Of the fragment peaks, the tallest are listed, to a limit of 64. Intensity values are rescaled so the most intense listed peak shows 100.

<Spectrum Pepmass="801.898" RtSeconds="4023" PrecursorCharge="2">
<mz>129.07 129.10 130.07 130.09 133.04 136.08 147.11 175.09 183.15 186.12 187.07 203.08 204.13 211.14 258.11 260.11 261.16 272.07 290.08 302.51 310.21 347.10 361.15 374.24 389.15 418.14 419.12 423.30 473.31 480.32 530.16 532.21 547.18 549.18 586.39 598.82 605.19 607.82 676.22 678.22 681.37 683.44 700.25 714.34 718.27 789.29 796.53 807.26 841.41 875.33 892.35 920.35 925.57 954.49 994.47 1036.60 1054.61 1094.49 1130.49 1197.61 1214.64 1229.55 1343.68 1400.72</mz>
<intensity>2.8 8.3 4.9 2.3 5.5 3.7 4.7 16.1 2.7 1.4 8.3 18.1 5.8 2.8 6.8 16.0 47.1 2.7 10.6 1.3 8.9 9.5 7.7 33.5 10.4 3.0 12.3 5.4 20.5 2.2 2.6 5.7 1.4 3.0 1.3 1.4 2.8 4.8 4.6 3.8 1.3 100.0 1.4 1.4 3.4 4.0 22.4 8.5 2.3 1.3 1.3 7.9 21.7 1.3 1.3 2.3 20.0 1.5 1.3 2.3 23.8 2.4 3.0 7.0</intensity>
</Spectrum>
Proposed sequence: MAGEC[Carbamidomethyl]EEIPIVIGGK, confident, 99%
Modifications: carbamidomethylation on C5; Explained intensity: 93%; From protein: Multifunctional fusion protein (A0A7M7LJ07); Position in protein: 61-75; Taxon: Nasonia vitripennis; Neutral mass: 1601.781 Da; Residues whose order the peaks leave open: M1-A2
Peak annotations:
683.44 y7
261.16 y3
374.24 y4
1214.64 y11
796.53 y8
925.57 y9
473.31 y5
1054.61 y10
203.08 b2
175.09 a2
260.11 b3
419.12 internal-EC[Carbamidomethyl]E
290.08 internal-EC[Carbamidomethyl]
389.15 b4
347.10 internal-GEC[Carbamidomethyl]
310.21 internal-PIV
807.26 b7
129.10 y1-H2O
187.07 internal-GE
920.35 b8
361.15 a4
1400.72 y13
258.11 internal-AGE
204.13 y2
532.21 internal-C[Carbamidomethyl]EEI
133.04 immonium C(cam)
423.30 internal-IPIV
607.82 y11²⁺
147.11 y1
678.22 b6
549.18 b5
418.14 internal-AGEC[Carbamidomethyl]
1343.68 y12
211.14 internal-IP
129.07 internal-AG
183.15 internal-IP-CO
272.07 internal-EC[Carbamidomethyl]-H2O
1229.55 b11
1036.60 y10-H2O
1197.61 y11-NH3
130.09 y1-NH3
480.32 internal-PIVIG
598.82 y11-H2O²⁺
186.12 y2-H2O
586.39 y6
1130.49 b10
892.35 a8

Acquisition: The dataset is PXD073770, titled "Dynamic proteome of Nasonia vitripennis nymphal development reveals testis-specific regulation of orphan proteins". The sample originates from Nasonia vitripennis. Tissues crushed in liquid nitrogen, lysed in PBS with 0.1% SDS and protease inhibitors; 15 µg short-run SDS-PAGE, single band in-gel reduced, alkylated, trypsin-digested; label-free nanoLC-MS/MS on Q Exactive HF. Enzyme used for proteolysis: trypsin. Acquisition instrument: Q Exactive HF.